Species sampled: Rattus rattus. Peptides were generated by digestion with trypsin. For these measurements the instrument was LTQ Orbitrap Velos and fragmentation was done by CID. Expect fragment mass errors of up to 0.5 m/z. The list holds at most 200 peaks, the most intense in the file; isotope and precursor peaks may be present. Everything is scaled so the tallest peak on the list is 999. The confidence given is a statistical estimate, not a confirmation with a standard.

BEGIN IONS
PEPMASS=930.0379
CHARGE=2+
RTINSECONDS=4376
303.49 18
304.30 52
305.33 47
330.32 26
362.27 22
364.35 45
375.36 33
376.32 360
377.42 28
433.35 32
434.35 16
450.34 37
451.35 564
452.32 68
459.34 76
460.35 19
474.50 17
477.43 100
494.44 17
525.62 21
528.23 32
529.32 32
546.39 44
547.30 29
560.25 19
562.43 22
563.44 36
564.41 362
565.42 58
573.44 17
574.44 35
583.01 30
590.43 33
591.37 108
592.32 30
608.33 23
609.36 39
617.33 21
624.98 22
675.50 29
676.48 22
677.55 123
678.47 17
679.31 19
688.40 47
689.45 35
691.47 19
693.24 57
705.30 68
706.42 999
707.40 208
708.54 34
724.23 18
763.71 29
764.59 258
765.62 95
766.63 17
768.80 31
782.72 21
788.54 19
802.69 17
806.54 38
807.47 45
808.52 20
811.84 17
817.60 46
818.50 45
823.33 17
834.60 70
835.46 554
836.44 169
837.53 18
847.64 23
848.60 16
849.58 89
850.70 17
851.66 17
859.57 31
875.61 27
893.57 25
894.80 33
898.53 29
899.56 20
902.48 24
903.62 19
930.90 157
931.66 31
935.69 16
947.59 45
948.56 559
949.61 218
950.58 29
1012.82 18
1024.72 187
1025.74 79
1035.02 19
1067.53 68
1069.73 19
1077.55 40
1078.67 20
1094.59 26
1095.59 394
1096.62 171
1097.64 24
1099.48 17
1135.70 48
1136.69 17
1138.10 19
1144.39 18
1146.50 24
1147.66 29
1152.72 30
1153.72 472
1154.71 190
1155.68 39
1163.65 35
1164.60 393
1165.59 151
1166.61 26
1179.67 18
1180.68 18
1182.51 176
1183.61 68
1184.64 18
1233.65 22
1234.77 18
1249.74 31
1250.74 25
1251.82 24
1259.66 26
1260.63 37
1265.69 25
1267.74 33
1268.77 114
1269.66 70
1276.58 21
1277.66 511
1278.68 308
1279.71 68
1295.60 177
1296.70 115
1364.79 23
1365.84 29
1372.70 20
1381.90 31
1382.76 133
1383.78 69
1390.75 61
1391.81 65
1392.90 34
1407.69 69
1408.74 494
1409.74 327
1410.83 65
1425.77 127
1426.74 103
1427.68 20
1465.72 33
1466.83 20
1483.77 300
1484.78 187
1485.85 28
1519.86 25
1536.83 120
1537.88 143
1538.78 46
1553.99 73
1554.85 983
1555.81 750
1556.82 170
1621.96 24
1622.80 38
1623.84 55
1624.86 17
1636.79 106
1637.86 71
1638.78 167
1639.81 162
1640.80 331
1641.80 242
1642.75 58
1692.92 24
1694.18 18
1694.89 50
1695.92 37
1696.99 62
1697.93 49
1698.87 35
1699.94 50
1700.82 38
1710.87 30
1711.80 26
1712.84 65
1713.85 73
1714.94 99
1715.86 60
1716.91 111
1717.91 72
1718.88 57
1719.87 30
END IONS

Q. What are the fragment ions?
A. 451.35 y1+ +K[iTRAQ8plex] | 564.41 y2+ +L | 677.55 y3+ +I | 764.59 y4+ +S | 1024.72 y6+ +IF | 1153.72 y7+ +E | 1268.77 y8+ +D | 1382.76 y9+ +N | 1483.77 y10+ +T | 376.32 b1+ +[iTRAQ8plex]-A | 477.43 b2+ +T | 591.37 b3+ +N | 706.42 b4+ +D | 835.46 b5+ +E | 948.56 b6+ +I | 1095.59 b7+ +F | 1182.51 b8+ +S | 1295.60 b9+ +I | 1408.74 b10+ +L | 433.35 y1-H2O+ | 546.39 y2-H2O+ | 893.57 y5-H2O+ | 1135.70 y7-H2O+ | 1364.79 y9-H2O+ | 459.34 b2-H2O+ | 688.40 b4-H2O+ | 1077.55 b7-H2O+ | 1164.60 b8-H2O+ | 1277.66 b9-H2O+ | 1390.75 b10-H2O+ | 1391.81 b10-NH3+ | 563.44 a3+ | 807.47 a5+ | 1267.74 a9+ | 377.42 b1+ iso1 | 452.32 y1+ iso1 | 460.35 b2-H2O+ iso1 | 565.42 y2+ iso1 | 592.32 b3+ iso1 | 707.40 b4+ iso1 | 765.62 y4+ iso1 | 836.44 b5+ iso1 | 949.61 b6+ iso1 | 1025.74 y6+ iso1 | 1078.67 b7-H2O+ iso1 | 1096.62 b7+ iso1 | 1154.71 y7+ iso1 | 1183.61 b8+ iso1 | 1269.66 y8+ iso1 | 1278.68 b9-H2O+ iso1 | 1296.70 b9+ iso1 | 1383.78 y9+ iso1 | 1392.90 b10-NH3+ iso1 | 1409.74 b10+ iso1 | 1484.78 y10+ iso1

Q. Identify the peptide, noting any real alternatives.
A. [iTRAQ8plex]-ATNDEIFSILK[iTRAQ8plex] (99%)

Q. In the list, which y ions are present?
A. y1, y2, y3, y4, y6, y7, y8, y9 and y10.

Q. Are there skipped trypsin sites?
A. It has none.

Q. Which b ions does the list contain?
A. b1, b2, b3, b4, b5, b6, b7, b8, b9 and b10.